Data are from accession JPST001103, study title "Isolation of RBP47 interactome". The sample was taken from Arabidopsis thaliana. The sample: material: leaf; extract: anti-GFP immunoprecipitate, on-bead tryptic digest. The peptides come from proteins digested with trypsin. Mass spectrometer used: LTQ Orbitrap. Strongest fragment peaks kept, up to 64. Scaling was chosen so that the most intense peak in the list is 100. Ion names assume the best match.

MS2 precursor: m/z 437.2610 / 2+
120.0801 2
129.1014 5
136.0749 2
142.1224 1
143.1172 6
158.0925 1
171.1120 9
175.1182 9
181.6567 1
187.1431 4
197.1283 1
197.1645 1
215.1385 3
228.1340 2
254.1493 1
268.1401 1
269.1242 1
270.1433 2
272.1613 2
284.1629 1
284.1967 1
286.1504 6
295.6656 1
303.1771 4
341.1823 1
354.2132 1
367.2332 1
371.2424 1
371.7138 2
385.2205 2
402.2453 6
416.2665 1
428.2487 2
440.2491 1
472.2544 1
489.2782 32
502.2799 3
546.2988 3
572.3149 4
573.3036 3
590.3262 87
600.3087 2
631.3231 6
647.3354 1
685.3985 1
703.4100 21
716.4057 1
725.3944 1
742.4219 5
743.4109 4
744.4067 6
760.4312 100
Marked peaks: y1 = 175.1182, y2 = 303.1771, y3 = 402.2453, y4 = 489.2782, y5 = 590.3262, y5²⁺ = 295.6656, y6 = 703.4100, y7 = 760.4312, b2 = 171.1120, b3 = 284.1967, y1-NH3 = 158.0925, y2-NH3 = 286.1504, y3-NH3 = 385.2205, y4-NH3 = 472.2544, y5-H2O = 572.3149, y5-NH3 = 573.3036, y6-H2O = 685.3985, y7-H2O = 742.4219, y7-NH3 = 743.4109, y7-H2O²⁺ = 371.7138, b4-H2O = 367.2332, a2 = 143.1172, IT-CO internal = 187.1431, IT-H2O internal = 197.1283, IT internal = 215.1385, VQ internal = 228.1340, GIT-H2O internal = 254.1493, GIT internal = 272.1613
Putative peptide: IGITSVQR
Estimated confidence: very strong, 99%
PTMs: none | Molecular formula: C37H68N12O12 | Matched intensity: 87% | Backbone bonds with an ion: 7 of 7 | Order taken from the database: none